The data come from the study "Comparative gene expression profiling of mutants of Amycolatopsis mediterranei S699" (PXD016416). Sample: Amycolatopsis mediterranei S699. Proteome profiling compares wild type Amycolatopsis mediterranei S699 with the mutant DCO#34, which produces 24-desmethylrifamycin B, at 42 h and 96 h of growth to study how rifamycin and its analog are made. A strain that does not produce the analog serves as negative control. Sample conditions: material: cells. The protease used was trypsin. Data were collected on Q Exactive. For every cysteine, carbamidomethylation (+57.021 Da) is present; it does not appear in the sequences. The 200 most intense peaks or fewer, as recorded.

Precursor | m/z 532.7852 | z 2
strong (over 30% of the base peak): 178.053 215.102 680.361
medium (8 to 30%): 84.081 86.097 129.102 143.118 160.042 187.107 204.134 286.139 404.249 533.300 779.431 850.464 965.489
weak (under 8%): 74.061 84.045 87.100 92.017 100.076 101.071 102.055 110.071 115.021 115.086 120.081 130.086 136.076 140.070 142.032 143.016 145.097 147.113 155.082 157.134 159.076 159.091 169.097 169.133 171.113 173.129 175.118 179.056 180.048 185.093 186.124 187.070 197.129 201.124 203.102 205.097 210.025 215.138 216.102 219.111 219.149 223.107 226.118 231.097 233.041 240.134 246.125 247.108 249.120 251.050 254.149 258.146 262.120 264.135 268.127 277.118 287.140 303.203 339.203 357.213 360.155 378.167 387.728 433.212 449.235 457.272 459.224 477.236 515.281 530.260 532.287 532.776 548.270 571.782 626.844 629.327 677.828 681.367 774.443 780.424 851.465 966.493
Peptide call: VDAVFETVGK
Confidence: 0.99
Modified residues: none
Calculated mass: 1063.5550 Da
Species: Amycolatopsis mediterranei
Measured neutral mass: 1063.556 Da
Fragment matches:
680.361  y6
215.102  b2
286.139  b3
850.464  y8
187.107  a2
129.102  y1-H2O
965.489  y9
404.249  y4
779.431  y7
84.081  imm. K-NH3
204.134  y2
120.081  imm. F
681.367  y6 iso1
74.061  imm. T
303.203  y3
147.113  y1
84.045  imm. E-H2O
360.155  int(FET-H2O)
102.055  imm. E
851.465  y8 iso1
378.167  int(FET)
966.493  y9 iso1
515.281  y5-H2O
186.124  y2-H2O
287.140  b3 iso1
258.146  a3
130.086  y1-NH3
477.236  int(VFET)
268.127  b3-H2O